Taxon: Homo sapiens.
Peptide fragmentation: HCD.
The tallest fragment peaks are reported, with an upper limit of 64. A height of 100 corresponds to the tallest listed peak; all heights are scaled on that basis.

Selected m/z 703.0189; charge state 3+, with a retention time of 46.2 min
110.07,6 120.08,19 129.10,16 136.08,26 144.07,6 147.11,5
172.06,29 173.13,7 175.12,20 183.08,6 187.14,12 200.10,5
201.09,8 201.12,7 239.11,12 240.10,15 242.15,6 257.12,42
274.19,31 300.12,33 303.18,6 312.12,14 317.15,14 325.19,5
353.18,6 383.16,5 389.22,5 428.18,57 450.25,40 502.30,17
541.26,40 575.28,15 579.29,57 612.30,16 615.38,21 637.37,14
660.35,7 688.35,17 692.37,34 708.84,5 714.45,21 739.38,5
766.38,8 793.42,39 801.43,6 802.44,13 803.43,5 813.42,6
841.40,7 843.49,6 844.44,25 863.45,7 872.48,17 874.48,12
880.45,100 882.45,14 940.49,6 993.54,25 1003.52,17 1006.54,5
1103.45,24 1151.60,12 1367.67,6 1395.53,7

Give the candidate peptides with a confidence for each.
[Acetyl]-EQQLAQTDGTLSTLEFQR
Probability correct: 0.99
Other possibilities: -

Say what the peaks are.
immonium F = 120.08 | a1 = 144.07 | b1 = 172.06 | internal LS-CO = 173.13 | y1 = 175.12 | internal AQ = 200.10 | internal LS = 201.12 | internal QL = 242.15 | internal QQ = 257.12 | b2 = 300.12 | y2 = 303.18 | b3 = 428.18 | y3 = 450.25 | b4 = 541.26 | y4 = 579.29 | b5 = 612.30 | y5 = 692.37 | y6 = 793.42 | b7 = 841.40 | y7 = 880.45 | y8 = 993.54 | y10 = 1151.60